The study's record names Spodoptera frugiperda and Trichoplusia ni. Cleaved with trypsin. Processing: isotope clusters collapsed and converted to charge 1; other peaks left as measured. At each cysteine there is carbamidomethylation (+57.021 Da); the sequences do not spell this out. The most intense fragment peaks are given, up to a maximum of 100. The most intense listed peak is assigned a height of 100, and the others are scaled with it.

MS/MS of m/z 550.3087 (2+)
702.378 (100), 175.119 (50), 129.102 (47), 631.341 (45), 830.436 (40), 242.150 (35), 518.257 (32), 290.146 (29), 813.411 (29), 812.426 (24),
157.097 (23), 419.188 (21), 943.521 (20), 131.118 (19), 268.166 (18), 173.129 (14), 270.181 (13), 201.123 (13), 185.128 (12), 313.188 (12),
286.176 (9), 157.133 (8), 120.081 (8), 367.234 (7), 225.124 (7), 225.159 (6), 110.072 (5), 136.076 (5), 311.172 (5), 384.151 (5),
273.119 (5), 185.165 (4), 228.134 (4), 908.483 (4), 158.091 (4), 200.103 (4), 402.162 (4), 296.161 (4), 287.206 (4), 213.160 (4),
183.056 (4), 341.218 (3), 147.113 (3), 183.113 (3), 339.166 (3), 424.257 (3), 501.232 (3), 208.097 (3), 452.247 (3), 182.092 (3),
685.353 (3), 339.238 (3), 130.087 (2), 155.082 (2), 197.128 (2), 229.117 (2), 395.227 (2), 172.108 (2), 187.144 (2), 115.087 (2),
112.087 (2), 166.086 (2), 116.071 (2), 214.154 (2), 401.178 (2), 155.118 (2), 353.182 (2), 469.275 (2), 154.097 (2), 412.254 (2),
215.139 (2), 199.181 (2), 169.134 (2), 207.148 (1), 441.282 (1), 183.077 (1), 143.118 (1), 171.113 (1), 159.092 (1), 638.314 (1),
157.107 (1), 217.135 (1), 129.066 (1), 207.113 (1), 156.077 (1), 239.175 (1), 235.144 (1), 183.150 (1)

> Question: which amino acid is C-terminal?
Arginine, written R.

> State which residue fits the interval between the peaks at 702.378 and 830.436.
The residue matching the gap of 128.058 is glutamine (Q), residue mass 128.059.

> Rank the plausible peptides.
GVLQALVEDR 99%

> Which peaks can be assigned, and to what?
112.087 (immonium R-NH3), 129.102 (a2), 157.097 (b2), 157.107 (y1-H2O), 157.133 (int(AL-CO)), 158.091 (y1-NH3), 172.108 (int(QA-CO)), 175.119 (y1), 185.128 (int(AL)), 185.165 (int(VL-CO)), 200.103 (int(QA)), 201.123 (int(VE-CO)), 213.160 (int(VL)), 214.154 (int(LQ-CO)), 229.117 (int(VE)), 242.150 (int(LQ)), 270.181 (b3), 273.119 (y2-NH3), 290.146 (y2), 313.188 (int(LQA)), 341.218 (int(VLQ)), 401.178 (y3-H2O), 402.162 (y3-NH3), 412.254 (int(VLQA)), 419.188 (y3), 441.282 (a5), 452.247 (b5-NH3), 469.275 (b5), 501.232 (y4-NH3), 518.257 (y4), 631.341 (y5), 685.353 (y6-NH3), 702.378 (y6), 812.426 (y7-H2O), 813.411 (y7-NH3), 830.436 (y7), 943.521 (y8)

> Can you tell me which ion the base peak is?
You are looking at y6 at m/z 702.378, which corresponds to the last 6 residues (ALVEDR), charge 1+.

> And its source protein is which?
Nucleoporin NUP188 (LOC118272324, A0A9R0EM54, Spodoptera frugiperda), residues 567 to 576; the same sequence is also encoded elsewhere (other genes: 1).

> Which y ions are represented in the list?
y1, y2, y3, y4, y5, y6, y7 and y8.